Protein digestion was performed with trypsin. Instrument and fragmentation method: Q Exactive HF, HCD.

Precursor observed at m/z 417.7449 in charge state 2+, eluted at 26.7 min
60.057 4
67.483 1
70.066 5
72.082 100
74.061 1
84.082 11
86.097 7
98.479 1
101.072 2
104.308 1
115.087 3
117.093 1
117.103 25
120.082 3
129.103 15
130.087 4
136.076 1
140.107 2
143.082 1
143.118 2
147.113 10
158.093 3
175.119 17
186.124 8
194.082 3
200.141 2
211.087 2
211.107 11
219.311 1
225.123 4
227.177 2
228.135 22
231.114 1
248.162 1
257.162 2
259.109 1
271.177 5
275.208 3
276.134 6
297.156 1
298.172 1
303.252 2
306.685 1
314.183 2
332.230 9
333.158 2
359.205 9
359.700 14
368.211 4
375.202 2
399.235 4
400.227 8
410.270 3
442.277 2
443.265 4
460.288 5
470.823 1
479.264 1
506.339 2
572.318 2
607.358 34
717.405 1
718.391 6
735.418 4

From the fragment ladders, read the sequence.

Taking the precursor at m/z 417.7449 with its charge of 2+, we get a neutral mass of 833.475 Da.

The y ions, taken from the C-terminus, build up from water plus a proton (19.018):
y1 147.113: +128.095 = K
y2 275.208: +128.095 = K
y3 332.230: +57.022 = G
y4 460.288: +128.058 = Q
y5 607.358: +147.070 = F
y6 735.418: +128.060 = Q
Remainder from the last y ion to MH+: 99.06 = V

b ions: N-terminus first, starting mass one proton (1.007):
b2 228.135: +227.128 = a gap that could be A + R, or L/I + N, or Q + V
b3 375.202: +147.067 = F

The peptide assignment is VQFQGKK, for which the calculated mass is 833.476 Da.

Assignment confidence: 0.99
Fragment assignments:
imm V: 72.082
imm K-NH3: 84.082
imm Q: 101.072
imm F: 120.082
y1-H2O: 129.103
y1-NH3: 130.087
y1: 147.113
int GK: 186.124
a2: 200.141
b2-NH3: 211.107
b2: 228.135
y2: 275.208
int QF: 276.134
int QGK: 314.183
y3: 332.230
int FQG: 333.158
y6-NH3++: 359.700
y6++: 368.211
b3: 375.202
y4-H2O: 442.277
y4-NH3: 443.265
y4: 460.288
y5: 607.358
y6-NH3: 718.391
y6: 735.418